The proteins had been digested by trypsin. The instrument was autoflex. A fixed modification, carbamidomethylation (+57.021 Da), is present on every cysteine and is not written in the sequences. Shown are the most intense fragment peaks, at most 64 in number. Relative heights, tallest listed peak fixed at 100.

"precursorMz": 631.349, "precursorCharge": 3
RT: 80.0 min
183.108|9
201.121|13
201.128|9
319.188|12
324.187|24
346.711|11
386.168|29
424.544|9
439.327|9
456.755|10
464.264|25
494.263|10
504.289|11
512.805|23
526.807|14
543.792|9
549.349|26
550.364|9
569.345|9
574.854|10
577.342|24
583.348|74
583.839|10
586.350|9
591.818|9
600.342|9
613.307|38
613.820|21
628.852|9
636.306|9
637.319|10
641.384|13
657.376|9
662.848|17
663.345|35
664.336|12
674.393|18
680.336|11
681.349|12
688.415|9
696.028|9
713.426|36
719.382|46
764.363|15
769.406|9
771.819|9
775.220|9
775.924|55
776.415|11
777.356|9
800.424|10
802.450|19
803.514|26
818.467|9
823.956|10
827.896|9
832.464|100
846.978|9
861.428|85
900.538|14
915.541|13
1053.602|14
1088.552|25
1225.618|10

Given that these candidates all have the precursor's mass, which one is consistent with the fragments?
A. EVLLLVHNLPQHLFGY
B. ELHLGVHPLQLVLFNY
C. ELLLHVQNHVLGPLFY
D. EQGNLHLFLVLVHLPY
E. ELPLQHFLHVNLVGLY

A fits best.

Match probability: 99%
Peak labels: a_2 201.121, b_3-H2O 324.187, y_3 386.168, int VLLL 439.327, b_5-H2O 550.364, y_10++ 613.307, y_5 636.306, y_11++ 662.848, y_12++ 719.382, y_6 764.363, y_13++ 775.924, b_14-H2O++ 818.467, y_14-NH3++ 823.956, y_14++ 832.464, b_15-H2O++ 846.978, y_7 861.428, b_8-H2O 900.538, y_9 1088.552, y_10 1225.618